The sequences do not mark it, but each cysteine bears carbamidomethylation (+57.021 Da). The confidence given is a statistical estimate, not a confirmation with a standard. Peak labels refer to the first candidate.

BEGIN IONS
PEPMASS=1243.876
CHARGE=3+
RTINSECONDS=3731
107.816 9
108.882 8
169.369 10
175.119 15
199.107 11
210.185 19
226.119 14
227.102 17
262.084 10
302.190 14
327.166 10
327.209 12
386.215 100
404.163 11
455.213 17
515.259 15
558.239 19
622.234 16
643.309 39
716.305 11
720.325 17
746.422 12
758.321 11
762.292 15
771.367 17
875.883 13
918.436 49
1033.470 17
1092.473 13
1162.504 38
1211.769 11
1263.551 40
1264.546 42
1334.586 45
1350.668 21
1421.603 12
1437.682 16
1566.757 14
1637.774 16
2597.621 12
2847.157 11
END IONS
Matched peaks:
mz,ion
175.119,y(1)
386.215,y(4)
515.259,y(5)
643.309,y(6)
771.367,y(7)
918.436,y(8)
1033.470,y(9)
1162.504,y(10)
1263.551,y(11)
1334.586,y(12)
1421.603,y(13)
199.107,internal PE-CO
227.102,internal PE
262.084,internal NM(+15.99)
455.213,internal PELD
720.325,internal PELDQH
1264.546,y(11) isotope
Possible sequences:
1. GAIPELDQHGWENQNM(+15.99)ATADNSATEDFQQEGPGR: 90%
Modified residues: oxidation on M16
Calculated monoisotopic mass: 3728.6034 Da
Explained intensity: 61%
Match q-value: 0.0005
Source protein: WW domain-containing protein (PHATRDRAFT_40080, B7GAE9)
Location: 224-257
Taxon: Phaeodactylum tricornutum
Neutral mass: 3728.606 Da
Residues the ladder does not order: G1-N21, G31-G33

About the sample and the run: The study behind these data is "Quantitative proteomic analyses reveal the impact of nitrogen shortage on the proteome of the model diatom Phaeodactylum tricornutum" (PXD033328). The sample is from Phaeodactylum tricornutum. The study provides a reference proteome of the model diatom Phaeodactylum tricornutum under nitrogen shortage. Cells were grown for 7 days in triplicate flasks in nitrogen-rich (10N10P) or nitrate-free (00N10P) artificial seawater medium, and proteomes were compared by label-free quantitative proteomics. The sample: strain: Pt1 CCMP2561; material: cells; time: 7 days. Protein digestion was performed with trypsin. The mass spectrometer used was Q Exactive HF, with HCD as the fragmentation method.